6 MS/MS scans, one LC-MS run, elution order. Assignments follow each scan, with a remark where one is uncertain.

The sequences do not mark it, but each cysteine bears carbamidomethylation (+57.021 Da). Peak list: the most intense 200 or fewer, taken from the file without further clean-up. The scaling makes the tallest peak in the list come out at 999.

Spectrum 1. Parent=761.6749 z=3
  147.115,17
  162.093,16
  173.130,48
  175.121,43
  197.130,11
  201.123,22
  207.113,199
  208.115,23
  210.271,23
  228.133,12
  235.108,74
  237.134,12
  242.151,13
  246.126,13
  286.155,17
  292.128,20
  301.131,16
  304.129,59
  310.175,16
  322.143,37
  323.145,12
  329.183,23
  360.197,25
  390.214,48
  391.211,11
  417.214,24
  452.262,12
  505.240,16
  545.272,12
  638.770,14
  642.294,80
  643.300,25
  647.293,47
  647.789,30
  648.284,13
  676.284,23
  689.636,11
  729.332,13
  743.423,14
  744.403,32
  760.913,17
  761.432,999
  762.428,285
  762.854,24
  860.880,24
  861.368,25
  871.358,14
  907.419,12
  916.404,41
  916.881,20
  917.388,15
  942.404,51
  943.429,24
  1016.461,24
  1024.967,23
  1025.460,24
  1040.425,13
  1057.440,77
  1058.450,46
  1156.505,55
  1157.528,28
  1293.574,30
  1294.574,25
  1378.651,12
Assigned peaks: 175.121 (y1), 390.214 (y3), 505.240 (y4), 642.294 (y5), 871.358 (y7), 942.404 (y8), 1057.440 (y9), 1156.505 (y10), 1293.574 (y11), 647.293 (y11^2), 860.880 (y14^2), 1024.967 (y17^2), 235.108 (b2), 322.143 (b3), 1040.425 (y9-17), 638.770 (y11-17^2), 916.404 (y15-17^2), 1016.461 (y17-17^2), 304.129 (b3-18), 417.214 (b4-18), 545.272 (b5-18), 207.113 (a2), 242.151 (IQ internal), 301.131 (YH internal), 329.183 (SIQ internal), 208.115 (a2+i), 323.145 (b3+i), 643.300 (y5+i), 1025.460 (y17^2+i), 1058.450 (y9+i), 1294.574 (y11+i)
Best hit: SFSIQYTYHVDANDHDQSR, 99%
Mods: none | Mass error: +1.8 ppm | Intensity explained: 39% | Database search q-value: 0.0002 | Species: Homo sapiens | Observed mass: 2282.003 Da | Peptide ends: one end was not made by the enzyme | Stretches of unproven order: S1-F2, I4-Q5, Y6-Y8, N13-D14, Q17-S18

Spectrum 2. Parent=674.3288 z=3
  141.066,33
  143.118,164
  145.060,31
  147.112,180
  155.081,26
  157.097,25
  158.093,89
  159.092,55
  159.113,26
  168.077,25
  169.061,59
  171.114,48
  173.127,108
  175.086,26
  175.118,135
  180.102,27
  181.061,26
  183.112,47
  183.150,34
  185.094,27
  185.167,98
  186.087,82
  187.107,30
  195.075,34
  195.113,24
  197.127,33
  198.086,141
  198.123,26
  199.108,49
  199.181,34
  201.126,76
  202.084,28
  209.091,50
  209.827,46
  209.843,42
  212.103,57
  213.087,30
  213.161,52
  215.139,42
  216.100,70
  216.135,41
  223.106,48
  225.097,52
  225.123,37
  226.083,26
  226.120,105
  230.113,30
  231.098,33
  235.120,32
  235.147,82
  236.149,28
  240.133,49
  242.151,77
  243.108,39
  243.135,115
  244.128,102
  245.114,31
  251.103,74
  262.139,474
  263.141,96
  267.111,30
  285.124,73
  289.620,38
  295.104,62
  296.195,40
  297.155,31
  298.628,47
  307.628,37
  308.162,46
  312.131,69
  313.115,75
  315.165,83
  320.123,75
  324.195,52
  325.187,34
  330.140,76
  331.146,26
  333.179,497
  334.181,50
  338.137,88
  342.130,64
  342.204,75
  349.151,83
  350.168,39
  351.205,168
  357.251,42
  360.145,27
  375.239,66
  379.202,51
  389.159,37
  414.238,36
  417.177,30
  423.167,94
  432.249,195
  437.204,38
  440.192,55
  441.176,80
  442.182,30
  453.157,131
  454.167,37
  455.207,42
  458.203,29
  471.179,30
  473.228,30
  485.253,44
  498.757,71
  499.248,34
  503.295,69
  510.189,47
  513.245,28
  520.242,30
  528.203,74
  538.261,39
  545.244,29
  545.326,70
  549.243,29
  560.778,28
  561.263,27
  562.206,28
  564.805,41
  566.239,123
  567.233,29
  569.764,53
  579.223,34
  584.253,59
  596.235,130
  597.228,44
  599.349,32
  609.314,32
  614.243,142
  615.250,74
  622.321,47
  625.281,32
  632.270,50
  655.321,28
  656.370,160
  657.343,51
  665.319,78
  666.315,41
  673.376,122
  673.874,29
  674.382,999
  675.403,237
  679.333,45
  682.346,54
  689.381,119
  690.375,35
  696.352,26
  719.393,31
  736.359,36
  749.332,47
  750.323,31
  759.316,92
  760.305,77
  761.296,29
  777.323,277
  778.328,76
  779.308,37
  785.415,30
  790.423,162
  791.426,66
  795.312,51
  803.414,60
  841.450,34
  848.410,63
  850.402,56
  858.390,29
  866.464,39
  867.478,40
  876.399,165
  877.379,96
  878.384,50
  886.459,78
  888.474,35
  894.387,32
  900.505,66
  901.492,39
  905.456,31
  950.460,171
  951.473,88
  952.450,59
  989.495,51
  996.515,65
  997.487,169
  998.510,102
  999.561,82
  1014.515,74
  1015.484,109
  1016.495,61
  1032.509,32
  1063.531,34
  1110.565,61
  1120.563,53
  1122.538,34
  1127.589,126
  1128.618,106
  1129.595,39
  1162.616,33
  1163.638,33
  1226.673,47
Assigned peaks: 147.112 (y1), 244.128 (y2), 315.165 (y3), 414.238 (y4), 656.370 (y6), 785.415 (y7), 886.459 (y8), 1014.515 (y9), 1127.589 (y10), 1226.673 (y11), 186.087 (b2), 243.108 (b3), 330.140 (b4), 458.203 (b5), 632.270 (b7), 795.312 (b8), 894.387 (b9), 226.120 (y2-18), 297.155 (y3-18), 199.108 (y4-17^2), 996.515 (y9-18), 997.487 (y9-17), 498.757 (y9-18^2), 499.248 (y9-17^2), 1110.565 (y10-17), 168.077 (b2-18), 169.061 (b2-17), 225.097 (b3-18), 226.083 (b3-17), 312.131 (b4-18), 313.115 (b4-17), 440.192 (b5-18), 441.176 (b5-17), 528.203 (b6-17), 614.243 (b7-18), 777.323 (b8-18), 876.399 (b9-18), 877.379 (b9-17), 158.093 (a2), 342.204 (ELV internal), 350.168 (SYV internal), 437.204 (SSYV internal), 331.146 (b4+i), 442.182 (b5-17+i), 615.250 (b7-18+i), 778.328 (b8-18+i), 878.384 (b9-17+i)
Best hit: QGGSQSSYVLQTEELVAN(-17.03)K, 75%
Observed mass: 2019.965 Da

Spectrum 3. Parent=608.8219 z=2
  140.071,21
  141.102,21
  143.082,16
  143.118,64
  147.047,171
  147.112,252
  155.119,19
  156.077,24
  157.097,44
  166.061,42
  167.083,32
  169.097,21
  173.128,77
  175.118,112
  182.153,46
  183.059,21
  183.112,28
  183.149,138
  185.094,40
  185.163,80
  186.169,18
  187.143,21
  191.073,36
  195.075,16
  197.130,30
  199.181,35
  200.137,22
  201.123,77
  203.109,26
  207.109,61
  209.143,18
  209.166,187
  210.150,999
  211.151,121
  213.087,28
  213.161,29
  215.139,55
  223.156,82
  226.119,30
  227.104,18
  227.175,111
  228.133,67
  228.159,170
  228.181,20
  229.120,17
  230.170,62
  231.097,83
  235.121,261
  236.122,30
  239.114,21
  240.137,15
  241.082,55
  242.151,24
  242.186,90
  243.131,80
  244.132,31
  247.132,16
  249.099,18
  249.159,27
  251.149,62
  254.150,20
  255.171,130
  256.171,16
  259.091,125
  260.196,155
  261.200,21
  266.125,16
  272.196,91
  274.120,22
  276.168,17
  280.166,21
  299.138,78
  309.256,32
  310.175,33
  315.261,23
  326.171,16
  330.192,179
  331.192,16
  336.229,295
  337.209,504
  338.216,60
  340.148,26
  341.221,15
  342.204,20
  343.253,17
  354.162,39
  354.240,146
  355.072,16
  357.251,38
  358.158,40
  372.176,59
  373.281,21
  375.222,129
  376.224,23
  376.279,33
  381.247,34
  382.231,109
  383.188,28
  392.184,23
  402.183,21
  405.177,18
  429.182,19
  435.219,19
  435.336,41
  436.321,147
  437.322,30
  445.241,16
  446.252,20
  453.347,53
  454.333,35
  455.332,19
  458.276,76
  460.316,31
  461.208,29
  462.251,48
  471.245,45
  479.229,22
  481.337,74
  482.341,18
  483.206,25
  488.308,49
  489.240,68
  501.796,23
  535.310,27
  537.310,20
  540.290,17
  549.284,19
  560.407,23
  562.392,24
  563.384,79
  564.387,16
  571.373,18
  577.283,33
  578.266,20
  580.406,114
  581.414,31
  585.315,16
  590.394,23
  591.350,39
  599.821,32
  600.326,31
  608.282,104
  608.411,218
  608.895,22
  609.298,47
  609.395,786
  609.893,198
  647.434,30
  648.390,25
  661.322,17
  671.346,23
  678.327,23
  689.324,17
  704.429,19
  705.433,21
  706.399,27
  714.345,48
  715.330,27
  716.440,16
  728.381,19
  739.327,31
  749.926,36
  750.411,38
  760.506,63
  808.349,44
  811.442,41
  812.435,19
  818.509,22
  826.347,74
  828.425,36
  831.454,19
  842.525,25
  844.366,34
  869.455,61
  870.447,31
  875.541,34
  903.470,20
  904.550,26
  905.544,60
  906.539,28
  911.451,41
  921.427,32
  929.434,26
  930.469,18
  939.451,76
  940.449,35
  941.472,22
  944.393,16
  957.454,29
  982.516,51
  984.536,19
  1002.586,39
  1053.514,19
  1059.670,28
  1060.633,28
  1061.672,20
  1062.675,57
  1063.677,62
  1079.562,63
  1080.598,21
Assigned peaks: 147.112 (y1), 260.196 (y2), 373.281 (y3), 460.316 (y4), 591.350 (y5), 869.455 (y7), 435.219 (y7^2), 982.516 (y8), 1079.562 (y9), 540.290 (y9^2), 235.121 (b2), 844.366 (b7), 957.454 (b8), 479.229 (b8^2), 242.186 (y2-18), 330.192 (b3-18), 739.327 (b6-18), 826.347 (b7-18), 939.451 (b8-18), 599.821 (prec-18^2), 236.122 (b2+i), 261.200 (y2+i), 331.192 (b3-18+i), 600.326 (prec-18^2+i), 940.449 (b8-18+i)
Best hit: HPLYDMSLLK, 99%
Mods: none | Mass error: -2.4 ppm | Intensity explained: 14% | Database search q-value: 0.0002 | Species: Homo sapiens | Observed mass: 1215.629 Da | Peptide ends: one end was not made by the enzyme | Stretches of unproven order: Y4-D5

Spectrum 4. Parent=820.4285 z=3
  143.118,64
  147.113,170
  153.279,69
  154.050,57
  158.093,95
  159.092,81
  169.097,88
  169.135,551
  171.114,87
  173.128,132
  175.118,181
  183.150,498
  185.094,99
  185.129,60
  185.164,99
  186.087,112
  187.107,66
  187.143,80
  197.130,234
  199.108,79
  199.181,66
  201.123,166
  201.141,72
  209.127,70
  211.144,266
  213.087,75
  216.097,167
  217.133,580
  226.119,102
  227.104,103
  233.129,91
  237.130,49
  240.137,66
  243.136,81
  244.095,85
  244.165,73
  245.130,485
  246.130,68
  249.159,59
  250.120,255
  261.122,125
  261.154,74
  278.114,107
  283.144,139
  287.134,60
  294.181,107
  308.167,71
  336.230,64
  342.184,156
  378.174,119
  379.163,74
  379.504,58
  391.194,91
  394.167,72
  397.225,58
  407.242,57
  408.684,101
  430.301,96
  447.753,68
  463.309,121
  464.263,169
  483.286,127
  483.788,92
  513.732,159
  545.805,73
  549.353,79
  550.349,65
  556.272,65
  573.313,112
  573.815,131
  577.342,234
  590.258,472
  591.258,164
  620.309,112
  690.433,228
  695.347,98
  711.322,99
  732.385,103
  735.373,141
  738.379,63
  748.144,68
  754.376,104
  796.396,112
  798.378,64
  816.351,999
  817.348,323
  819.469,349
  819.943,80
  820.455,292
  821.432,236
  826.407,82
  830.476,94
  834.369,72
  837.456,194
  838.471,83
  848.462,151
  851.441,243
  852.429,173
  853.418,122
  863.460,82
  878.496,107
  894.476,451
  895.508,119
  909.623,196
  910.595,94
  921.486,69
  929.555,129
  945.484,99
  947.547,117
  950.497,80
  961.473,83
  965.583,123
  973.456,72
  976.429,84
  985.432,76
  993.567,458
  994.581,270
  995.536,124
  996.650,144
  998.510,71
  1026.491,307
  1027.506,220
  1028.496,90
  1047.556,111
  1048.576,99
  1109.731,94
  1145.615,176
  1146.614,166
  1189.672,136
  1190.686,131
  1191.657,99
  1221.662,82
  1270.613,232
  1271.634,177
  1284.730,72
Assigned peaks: none made
Best hit: no confident match
Observed mass: 2458.264 Da

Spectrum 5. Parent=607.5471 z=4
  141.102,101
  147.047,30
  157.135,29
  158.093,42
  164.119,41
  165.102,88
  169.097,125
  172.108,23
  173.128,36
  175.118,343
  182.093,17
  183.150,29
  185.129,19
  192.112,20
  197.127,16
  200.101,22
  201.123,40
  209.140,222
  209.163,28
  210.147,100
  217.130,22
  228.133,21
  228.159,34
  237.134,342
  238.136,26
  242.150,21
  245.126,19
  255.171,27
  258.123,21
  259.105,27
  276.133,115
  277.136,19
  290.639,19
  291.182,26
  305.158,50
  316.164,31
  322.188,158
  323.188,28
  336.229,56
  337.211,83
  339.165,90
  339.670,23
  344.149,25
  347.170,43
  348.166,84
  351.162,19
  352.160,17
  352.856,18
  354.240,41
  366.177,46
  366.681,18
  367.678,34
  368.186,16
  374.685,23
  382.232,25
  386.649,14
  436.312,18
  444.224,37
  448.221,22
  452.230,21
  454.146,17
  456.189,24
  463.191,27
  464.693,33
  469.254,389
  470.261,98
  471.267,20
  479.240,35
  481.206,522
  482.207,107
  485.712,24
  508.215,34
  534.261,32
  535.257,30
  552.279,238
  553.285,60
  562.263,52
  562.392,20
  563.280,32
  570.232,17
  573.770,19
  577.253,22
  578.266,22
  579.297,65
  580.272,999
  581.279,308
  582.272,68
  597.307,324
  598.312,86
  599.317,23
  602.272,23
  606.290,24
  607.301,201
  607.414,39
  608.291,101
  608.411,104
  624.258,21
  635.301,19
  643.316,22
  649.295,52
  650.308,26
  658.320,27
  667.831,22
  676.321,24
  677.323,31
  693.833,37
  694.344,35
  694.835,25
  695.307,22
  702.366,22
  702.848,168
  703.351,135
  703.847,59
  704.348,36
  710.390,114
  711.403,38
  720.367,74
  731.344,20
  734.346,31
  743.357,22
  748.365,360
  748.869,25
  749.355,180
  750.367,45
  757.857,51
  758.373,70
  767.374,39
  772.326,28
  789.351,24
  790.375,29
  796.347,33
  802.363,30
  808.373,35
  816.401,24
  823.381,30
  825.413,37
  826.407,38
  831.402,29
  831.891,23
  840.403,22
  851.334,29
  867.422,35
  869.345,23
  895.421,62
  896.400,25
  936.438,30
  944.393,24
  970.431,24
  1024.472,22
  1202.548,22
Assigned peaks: 175.118 (y1), 322.188 (y2), 469.254 (y3), 597.307 (y4), 710.390 (y5), 582.272 (y9^2), 702.848 (y12^2), 840.403 (y14^2), 237.134 (b2), 366.177 (b3), 481.206 (b4), 580.272 (b5), 290.639 (b5^2), 677.323 (b6), 339.165 (b6^2), 748.365 (b7), 374.685 (b7^2), 895.421 (b8), 448.221 (b8^2), 676.321 (b13^2), 158.093 (y1-17), 305.158 (y2-17), 452.230 (y3-17), 573.770 (y9-17^2), 1202.548 (y10-18), 602.272 (y10-17^2), 658.320 (y11-18^2), 693.833 (y12-18^2), 694.344 (y12-17^2), 757.857 (y13-18^2), 758.373 (y13-17^2), 831.402 (y14-18^2), 831.891 (y14-17^2), 867.422 (y15-17^2), 348.166 (b3-18), 463.191 (b4-18), 562.263 (b5-18), 667.831 (b13-17^2), 209.140 (a2), 552.279 (a5), 720.367 (a7), 141.102 (PA-28 internal), 157.135 (AL-28 internal), 169.097 (PA internal), 172.108 (QA-28 internal), 173.128 (SL-28 internal), 185.129 (AL internal), 197.127 (VP internal), 200.101 (QA internal), 201.123 (SL internal), 228.133 (LN internal), 242.150 (LQ internal), 276.133 (FQ internal), 316.164 (PAF internal), 347.170 (AFQ internal), 444.224 (PAFQ internal), 238.136 (b2+i), 277.136 (FQ internal+i), 323.188 (y2+i), 470.261 (y3+i), 471.267 (y3+2i), 482.207 (b4+i), 553.285 (a5+i), 581.279 (b5+i), 598.312 (y4+i), 599.317 (y4+2i), 703.351 (y12^2+i), 703.847 (y12^2+2i), 704.348 (y12^2+3i)
Best hit: HVEDVPAFQALGSLNDLQFFR with an aluminium ion in place of three protons (+23.958 Da); the site is not settled, 90%
Species: Homo sapiens | Observed mass: 2426.159 Da

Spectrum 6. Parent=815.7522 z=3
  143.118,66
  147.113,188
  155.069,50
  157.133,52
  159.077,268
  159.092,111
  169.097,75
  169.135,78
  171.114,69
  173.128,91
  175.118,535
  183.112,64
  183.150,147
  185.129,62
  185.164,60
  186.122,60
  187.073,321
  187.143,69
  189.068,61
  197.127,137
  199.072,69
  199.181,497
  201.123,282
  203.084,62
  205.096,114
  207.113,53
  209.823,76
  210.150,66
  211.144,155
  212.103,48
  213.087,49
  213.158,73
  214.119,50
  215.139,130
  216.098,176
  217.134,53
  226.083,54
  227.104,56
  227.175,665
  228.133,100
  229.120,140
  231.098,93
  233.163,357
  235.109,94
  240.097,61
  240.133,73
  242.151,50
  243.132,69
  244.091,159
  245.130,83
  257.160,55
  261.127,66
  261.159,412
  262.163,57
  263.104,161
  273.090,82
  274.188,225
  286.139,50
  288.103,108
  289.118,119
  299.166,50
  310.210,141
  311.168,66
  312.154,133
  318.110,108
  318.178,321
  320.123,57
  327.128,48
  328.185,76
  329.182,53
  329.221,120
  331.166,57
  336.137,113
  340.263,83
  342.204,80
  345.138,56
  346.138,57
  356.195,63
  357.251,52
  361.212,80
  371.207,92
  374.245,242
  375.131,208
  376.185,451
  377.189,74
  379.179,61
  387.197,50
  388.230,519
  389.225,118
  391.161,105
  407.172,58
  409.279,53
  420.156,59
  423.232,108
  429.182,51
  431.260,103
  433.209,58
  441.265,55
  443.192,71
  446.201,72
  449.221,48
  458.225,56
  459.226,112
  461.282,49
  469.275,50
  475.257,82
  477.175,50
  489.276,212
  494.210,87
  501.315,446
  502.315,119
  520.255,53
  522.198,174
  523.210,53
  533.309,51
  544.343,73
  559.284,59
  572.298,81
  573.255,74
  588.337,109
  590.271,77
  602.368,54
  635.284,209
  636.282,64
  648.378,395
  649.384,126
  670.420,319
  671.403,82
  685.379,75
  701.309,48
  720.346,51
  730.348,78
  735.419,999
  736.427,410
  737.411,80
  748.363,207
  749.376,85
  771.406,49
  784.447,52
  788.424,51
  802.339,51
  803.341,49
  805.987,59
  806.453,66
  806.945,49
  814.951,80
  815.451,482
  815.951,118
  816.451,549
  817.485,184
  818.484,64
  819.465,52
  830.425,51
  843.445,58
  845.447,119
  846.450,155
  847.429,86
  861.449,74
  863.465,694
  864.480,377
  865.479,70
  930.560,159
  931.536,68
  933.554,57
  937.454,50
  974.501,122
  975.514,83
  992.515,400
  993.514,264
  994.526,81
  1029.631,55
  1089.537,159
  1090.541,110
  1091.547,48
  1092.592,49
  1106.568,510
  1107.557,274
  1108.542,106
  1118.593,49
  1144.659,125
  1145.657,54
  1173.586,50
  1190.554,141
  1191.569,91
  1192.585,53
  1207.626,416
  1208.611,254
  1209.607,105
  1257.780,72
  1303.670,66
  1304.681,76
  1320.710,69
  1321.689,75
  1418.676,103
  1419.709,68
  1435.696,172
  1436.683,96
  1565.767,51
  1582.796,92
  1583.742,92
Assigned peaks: 175.118 (y1), 274.188 (y2), 388.230 (y3), 501.315 (y4), 648.378 (y5), 735.419 (y6), 863.465 (y7), 992.515 (y8), 1106.568 (y9), 1207.626 (y10), 1320.710 (y11), 1435.696 (y12), 1582.796 (y13), 187.073 (b2), 318.110 (b3), 375.131 (b4), 522.198 (b5), 635.284 (b6), 748.363 (b7), 861.449 (b8), 257.160 (y2-17), 371.207 (y3-17), 845.447 (y7-18), 846.450 (y7-17), 423.232 (y7-18^2), 974.501 (y8-18), 1089.537 (y9-17), 1190.554 (y10-17), 1303.670 (y11-17), 1418.676 (y12-17), 1565.767 (y13-17), 730.348 (b7-18), 843.445 (b8-18), 159.077 (a2), 186.122 (NV-28 internal), 187.143 (LT-28 internal), 189.068 (MG internal), 197.127 (LT-18 internal), 199.181 (LL-28 internal), 201.123 (DL-28 internal), 203.084 (AM internal), 205.096 (GF internal), 207.113 (SF-28 internal), 214.119 (NV internal), 215.139 (LT internal), 216.098 (TN internal), 226.083 (NE-18 internal), 227.175 (LL internal), 228.133 (LN internal), 229.120 (DL internal), 233.163 (FL-28 internal), 235.109 (SF internal), 244.091 (NE internal), 261.159 (FL internal), 263.104 (FD internal), 311.168 (LTN-18 internal), 318.178 (GFL internal), 327.128 (TNE-18 internal), 329.182 (LTN internal), 336.137 (MGF internal), 345.138 (TNE internal), 374.245 (FLL internal), 376.185 (LFD internal), 407.172 (AMGF internal), 431.260 (GFLL internal), 449.221 (MGFL internal), 458.225 (LTNE internal), 262.163 (FL internal+i), 377.189 (LFD internal+i), 502.315 (y4+i), 636.282 (b6+i), 649.384 (y5+i), 736.427 (y6+i), 993.514 (y8+i), 994.526 (y8+2i), 1090.541 (y9-17+i), 1091.547 (y9-17+2i), 1304.681 (y11-17+i)
Best hit: DAMGFLLLFDLTNEQSFLNVR with an M+2 precursor, 99%
Mods: none | Intensity explained: 58% | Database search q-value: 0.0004 | Species: Homo sapiens | Observed mass: 2444.235 Da (M+2 peak) | Stretches of unproven order: D1-A2

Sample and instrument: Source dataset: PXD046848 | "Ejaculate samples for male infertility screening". Taxonomy: Homo sapiens. The study compares the proteome of whole ejaculate with the proteomes of seminal plasma and spermatozoa separated from the same ejaculate. The aim is to judge whether ejaculate can serve as a simple specimen for protein markers of male fertility. Semen came from three healthy normozoospermic fertile donors; each fraction was measured by label-free shotgun proteomics with technical replicate injections. Sample conditions: material: whole ejaculate; clinical group: healthy normozoospermic fertile. Enzyme: trypsin. The peptides were measured on Q Exactive HF.